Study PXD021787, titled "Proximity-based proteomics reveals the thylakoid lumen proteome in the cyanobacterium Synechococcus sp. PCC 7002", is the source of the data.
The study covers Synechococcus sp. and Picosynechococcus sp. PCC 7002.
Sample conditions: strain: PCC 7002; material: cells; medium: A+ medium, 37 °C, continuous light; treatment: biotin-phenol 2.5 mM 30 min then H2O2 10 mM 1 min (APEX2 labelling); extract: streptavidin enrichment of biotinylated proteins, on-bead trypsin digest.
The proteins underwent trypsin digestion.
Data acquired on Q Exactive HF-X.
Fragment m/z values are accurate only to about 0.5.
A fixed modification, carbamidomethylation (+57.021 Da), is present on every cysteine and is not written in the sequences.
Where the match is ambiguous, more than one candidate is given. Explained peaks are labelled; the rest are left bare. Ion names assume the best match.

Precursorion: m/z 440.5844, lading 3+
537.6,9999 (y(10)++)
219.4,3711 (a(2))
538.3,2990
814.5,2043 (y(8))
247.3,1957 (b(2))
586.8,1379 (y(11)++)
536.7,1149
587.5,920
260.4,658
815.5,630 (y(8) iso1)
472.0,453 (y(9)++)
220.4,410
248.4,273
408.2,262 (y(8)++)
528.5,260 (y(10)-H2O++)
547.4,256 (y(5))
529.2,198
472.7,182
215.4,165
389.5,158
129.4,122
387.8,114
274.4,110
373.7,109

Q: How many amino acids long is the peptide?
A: Peptide length = 12 residues.

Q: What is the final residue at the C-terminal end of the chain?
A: Lysine [K].

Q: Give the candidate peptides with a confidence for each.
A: FVMKPGLSALEK (99%)

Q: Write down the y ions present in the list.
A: y5, y8, y9, y10 and y11.

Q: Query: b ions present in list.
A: b2.

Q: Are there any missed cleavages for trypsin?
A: Missed cleavages: none.

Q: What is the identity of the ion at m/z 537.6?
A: m/z 537.6 is due to y(10)++, that is, the last 10 residues (MKPGLSALEK), charge 2+.